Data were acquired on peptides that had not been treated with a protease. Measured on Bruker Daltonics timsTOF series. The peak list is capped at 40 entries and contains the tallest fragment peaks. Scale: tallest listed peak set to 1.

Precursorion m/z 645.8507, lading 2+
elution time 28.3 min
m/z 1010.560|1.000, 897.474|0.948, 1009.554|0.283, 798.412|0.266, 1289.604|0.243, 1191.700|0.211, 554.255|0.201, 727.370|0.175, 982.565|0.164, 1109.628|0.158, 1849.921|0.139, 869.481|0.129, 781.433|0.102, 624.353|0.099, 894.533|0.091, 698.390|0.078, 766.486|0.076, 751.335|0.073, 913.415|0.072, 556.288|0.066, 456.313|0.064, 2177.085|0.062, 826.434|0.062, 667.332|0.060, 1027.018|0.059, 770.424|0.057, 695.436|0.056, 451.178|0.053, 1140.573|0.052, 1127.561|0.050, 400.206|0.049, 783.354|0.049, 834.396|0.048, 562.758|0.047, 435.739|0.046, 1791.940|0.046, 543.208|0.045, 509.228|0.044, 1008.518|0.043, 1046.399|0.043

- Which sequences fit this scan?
  AELERQAVLVY (99%)

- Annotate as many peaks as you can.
  * 727.370 = b6+
* 798.412 = b7+
* 897.474 = b8+
* 1010.560 = b9+
* 1109.628 = b10+
* 770.424 = a7+
* 869.481 = a8+
* 982.565 = a9+